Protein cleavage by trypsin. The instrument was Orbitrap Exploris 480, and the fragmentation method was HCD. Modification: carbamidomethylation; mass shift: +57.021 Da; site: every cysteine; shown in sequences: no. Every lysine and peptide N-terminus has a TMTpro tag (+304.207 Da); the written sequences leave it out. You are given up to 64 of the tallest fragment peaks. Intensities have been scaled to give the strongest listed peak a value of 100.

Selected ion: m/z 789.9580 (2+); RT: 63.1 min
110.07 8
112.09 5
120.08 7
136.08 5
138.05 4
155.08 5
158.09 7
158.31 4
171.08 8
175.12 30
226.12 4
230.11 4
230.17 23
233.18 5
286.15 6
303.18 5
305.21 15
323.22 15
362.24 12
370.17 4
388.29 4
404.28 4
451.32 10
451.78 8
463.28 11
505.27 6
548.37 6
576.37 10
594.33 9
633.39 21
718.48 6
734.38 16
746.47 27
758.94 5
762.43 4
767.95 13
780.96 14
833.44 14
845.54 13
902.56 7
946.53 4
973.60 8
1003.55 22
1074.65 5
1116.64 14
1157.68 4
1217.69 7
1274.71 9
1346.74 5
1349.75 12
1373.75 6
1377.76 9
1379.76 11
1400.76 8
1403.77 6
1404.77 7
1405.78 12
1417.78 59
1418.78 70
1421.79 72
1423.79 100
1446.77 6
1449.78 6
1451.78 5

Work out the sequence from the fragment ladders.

Precursor m/z 789.9580 at 2+ works out to 1577.901 Da neutral mass.

y fragments, read from the C-terminus, starting with one water and one proton (19.018):
y1 175.12: +156.10 = R
y2 303.18: +128.06 = Q
y4 505.27: +202.09 = a gap, perhaps A + M, or T + T
y? 734.38: +229.11 = a gap, perhaps Q + T
y? 833.44: +99.06 = V
y? 946.53: +113.09 = L/I
y? 1003.55: +57.02 = G
y? 1116.64: +113.09 = L/I
y? 1217.69: +101.05 = T
Interval from the last y ion to the full peptide (MH+): 361.22 = G with the terminal +304.21

From the N-terminus, the b series, with one proton (1.007) as its origin:
b1 362.24: +361.23 = G with the terminal +304.21
b2 463.28: +101.04 = T
b3 576.37: +113.09 = L/I
b4 633.39: +57.02 = G
b5 746.47: +113.08 = L/I
b6 845.54: +99.07 = V
b7 902.56: +57.02 = G
b8 973.60: +71.04 = A
b9 1074.65: +101.05 = T

Putting the steps together: GTLGLVGAT[202.09 Da]QR. This is not a full sequence. Read L as L or I.

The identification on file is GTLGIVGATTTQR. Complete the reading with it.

TT accounts for the 202.09 gap (calc. 202.095).
Total: 1577.906 Da calculated, 1577.901 Da from the precursor.

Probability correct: 99%
Assigned peaks:
112.09	imm R-17
158.09	y1-17
175.12	y1
230.11	internal GAT
286.15	y2-17
303.18	y2
305.21	intact tag
362.24	b1
463.28	b2
505.27	y4
548.37	a3
576.37	b3
633.39	b4
718.48	a5
734.38	y7
746.47	b5
780.96	precursor-18(2+)
833.44	y8
845.54	b6
902.56	b7
946.53	y9
973.60	b8
1003.55	y10
1074.65	b9
1116.64	y11
1157.68	b10-18
1217.69	y12